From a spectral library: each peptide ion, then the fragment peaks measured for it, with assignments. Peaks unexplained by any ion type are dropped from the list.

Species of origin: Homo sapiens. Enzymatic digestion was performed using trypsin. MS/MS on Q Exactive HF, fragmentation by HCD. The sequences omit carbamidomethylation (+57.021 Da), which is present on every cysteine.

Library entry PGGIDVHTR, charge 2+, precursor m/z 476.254
[70.066,100] immonium P
[72.081,68] immonium V
[74.060,10] immonium T
[86.097,53] immonium L/I
[88.040,7] immonium D
[110.071,13] immonium H
[127.086,16] a2
[143.118,21] internal GI-28
[155.081,12] b2
[158.092,4] y1-17
[171.113,4] internal GI
[175.119,18] y1
[212.102,14] b3
[228.134,13] internal GGI
[239.116,3] internal HT
[276.169,4] y2
[413.223,8] y3
[440.215,5] b5
[512.293,15] y4
[627.318,16] y5
[797.426,10] y7
[854.447,31] y8
Confidence in the match: almost certain

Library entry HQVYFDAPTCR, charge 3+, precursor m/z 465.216
[101.071,17] immonium Q
[110.071,82] immonium H
[120.081,100] immonium F
[136.076,54] immonium Y
[158.092,14] y1-17
[175.119,88] y1
[266.124,34] b2
[267.129,36] y4^2
[347.182,15] b3-18
[365.193,38] b3
[436.197,29] y3
[528.257,28] b4
[533.249,73] y4
[604.284,15] y5
[790.346,21] b6
Confidence in the match: almost certain